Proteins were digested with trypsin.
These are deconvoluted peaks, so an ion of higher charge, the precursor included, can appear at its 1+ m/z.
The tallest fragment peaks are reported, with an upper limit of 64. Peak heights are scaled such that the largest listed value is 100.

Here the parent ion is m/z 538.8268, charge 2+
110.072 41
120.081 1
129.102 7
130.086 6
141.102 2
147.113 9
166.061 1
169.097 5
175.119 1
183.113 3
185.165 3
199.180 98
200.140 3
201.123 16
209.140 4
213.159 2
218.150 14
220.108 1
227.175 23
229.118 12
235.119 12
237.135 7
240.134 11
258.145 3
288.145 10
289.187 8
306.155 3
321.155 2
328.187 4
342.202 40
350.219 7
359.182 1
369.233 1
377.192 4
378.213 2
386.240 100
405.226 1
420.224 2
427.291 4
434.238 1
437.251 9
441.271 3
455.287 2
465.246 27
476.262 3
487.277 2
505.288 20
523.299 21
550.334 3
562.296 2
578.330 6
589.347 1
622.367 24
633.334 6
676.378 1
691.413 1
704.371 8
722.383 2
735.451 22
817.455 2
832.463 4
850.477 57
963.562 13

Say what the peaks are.
147.11 (y1), 218.15 (y2), 289.19 (y3), 386.24 (y4), 523.30 (y5), 622.37 (y6), 735.45 (y7), 850.48 (y8), 963.56 (y9), 227.18 (b2), 342.20 (b3), 455.29 (b4), 691.41 (b6), 129.10 (y1-18), 130.09 (y1-17), 200.14 (y2-18), 201.12 (y2-17), 832.46 (y8-18), 199.18 (a2), 427.29 (a4), 141.10 (int(PA-28)), 169.10 (int(PA)), 185.17 (int(IV-28)), 209.14 (int(VH-28)), 213.16 (int(IV)), 229.12 (int(LD)), 235.12 (int(HP)), 237.14 (int(VH)), 240.13 (int(PAA)), 306.16 (int(HPA)), 328.19 (int(DIV)), 350.22 (int(IVH)), 377.19 (int(HPAA)), 405.23 (int(VHPA)), 441.27 (int(LDIV)), 465.25 (int(DIVH)), 110.07 (immonium H)

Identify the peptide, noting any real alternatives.
1) LLDIVHPAAK, 0.99

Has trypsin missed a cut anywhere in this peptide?
It has none.

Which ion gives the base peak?
The ion at m/z 386.240 is y4, corresponding to the last 4 residues (PAAK), charge 1+.

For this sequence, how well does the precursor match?
The calculated value is m/z 538.8268, and the resulting error is +0.1 ppm.

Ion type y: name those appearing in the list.
y1, y2, y3, y4, y5, y6, y7, y8 and y9.